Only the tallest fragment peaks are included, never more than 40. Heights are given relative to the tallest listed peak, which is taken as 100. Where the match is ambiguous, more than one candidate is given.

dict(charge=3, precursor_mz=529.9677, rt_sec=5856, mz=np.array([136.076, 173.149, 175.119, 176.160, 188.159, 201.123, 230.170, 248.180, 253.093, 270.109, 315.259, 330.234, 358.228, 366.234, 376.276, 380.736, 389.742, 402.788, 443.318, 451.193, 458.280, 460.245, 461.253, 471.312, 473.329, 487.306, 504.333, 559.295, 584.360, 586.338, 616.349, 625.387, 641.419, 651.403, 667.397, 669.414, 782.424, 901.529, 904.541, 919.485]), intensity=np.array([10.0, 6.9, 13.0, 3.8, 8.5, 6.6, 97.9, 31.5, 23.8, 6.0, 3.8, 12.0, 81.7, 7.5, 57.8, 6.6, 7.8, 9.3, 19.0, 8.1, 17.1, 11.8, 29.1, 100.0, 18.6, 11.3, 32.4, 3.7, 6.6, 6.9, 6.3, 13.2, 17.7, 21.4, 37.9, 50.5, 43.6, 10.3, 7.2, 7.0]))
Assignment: (+229.16)-QIPTHDYQK(+229.16)
Assignment confidence: almost certain, 99%
Runners-up: none found
Modifications: a TMT 6/10/11-plex tag on the N-terminus and a TMT 6/10/11-plex tag on K9 | Molecular formula: C66[13C]8H116N16[15N]2O20 | Mass error: -0.6 ppm | Matched intensity: 77% | Bonds covered: 7 of 8 | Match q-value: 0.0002 | Organism: Homo sapiens | Order not fixed by the main ion series: P3-T4
Fragment matches: 136.08 [Y immonium], 230.17 [cleaved tag], 253.09 [internal HD], 330.23 [a1], 358.23 [b1], 376.28 [y1], 443.32 [a2], 451.19 [internal PTHD], 460.25 [y5++], 461.25 [b6++], 471.31 [b2], 487.31 [y2-NH3], 504.33 [y2], 559.30 [y7++], 641.42 [a4], 651.40 [b4-H2O], 667.40 [y3], 669.41 [b4], 782.42 [y4], 919.49 [y5]

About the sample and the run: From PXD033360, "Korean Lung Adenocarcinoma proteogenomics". Taxon: Homo sapiens. Experimental condition: material: lung tissue; clinical group: never-smoker lung adenocarcinoma without EGFR or ALK alteration; extract: tryptic peptides, high-pH reversed-phase fraction, global proteome; fraction: 19. enzyme=trypsin. The mass spectrometer used was Q Exactive, with HCD as the fragmentation method.